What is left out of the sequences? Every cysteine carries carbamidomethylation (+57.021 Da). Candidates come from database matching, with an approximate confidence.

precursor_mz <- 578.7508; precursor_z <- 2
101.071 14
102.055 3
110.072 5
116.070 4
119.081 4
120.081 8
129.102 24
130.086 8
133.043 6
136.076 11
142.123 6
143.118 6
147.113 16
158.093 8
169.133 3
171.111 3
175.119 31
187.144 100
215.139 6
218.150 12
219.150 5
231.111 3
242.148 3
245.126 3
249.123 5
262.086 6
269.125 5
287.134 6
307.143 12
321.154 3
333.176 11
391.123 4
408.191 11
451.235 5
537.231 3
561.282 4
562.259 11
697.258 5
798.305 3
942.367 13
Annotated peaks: y1 +K at 147.113, y2 +C at 307.143, y3 +T at 408.191, y4 +E at 537.231, y5 +C at 697.258, y6 +T at 798.305, y8 +GS at 942.367, b2 +TI at 215.139, y1-18 at 129.102, y1-17 at 130.086, a2 at 187.144, int IG-28 at 143.118, int IG at 171.111, int TC at 262.086, immonium E at 102.055, immonium C(cam) at 133.043
Top hit: TIGSTCETCK
Assignment confidence: near certain
Modifications: only the fixed ones
Calculated monoisotopic mass: 1155.4900 Da
Cleavages seen: 7 of 9
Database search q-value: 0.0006
Taxon: Drosophila melanogaster
Neutral mass: 1155.487 Da
Order not shown by the fragments: T1-I2, G3-S4

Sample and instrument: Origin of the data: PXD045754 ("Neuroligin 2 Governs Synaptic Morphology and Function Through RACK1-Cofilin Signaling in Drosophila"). Source species: Drosophila melanogaster. Experimental condition: extract: affinity pull-down. Digested with trypsin. Measured on Q Exactive (HCD).